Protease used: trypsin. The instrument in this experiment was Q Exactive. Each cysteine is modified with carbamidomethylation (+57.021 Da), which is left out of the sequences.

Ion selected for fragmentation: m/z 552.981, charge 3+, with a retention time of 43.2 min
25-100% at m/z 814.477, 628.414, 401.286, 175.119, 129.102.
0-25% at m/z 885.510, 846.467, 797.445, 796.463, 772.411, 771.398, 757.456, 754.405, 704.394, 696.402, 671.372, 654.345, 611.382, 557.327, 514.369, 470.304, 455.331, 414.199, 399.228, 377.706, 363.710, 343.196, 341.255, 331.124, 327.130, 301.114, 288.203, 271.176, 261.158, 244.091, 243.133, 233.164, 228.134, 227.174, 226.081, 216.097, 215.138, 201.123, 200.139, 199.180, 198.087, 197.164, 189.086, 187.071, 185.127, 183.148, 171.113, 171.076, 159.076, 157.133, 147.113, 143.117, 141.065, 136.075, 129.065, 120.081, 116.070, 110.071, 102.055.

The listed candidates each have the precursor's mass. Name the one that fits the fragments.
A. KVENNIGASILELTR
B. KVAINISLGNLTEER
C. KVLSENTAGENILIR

Option C. Looking at matched b and y ions, we get 1 for A, 1 for B and 12 for C.

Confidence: 0.99
Assignments:
* 175.12 = y1
* 288.20 = y2
* 401.29 = y3
* 514.37 = y4
* 628.41 = y5
* 757.46 = y6
* 814.48 = y7
* 885.51 = y8
* 341.26 = b3
* 557.33 = b5
* 671.37 = b6
* 772.41 = b7
* 271.18 = y2-NH3
* 611.38 = y5-NH3
* 796.46 = y7-H2O
* 797.45 = y7-NH3
* 399.23 = y7-NH3++
* 654.35 = b6-NH3
* 754.41 = b7-H2O
* 377.71 = b7-H2O++
* 129.07 = int AG
* 159.08 = int GE-CO
* 187.07 = int GE
* 198.09 = int NT-H2O
* 199.18 = int IL-CO
* 200.14 = int NI-CO
* 201.12 = int LS
* 216.10 = int NT
* 226.08 = int EN-H2O
* 227.17 = int IL
* 228.13 = int NI
* 244.09 = int EN
* 301.11 = int GEN
* 331.12 = int SEN
* 414.20 = int GENI
* 102.06 = immonium E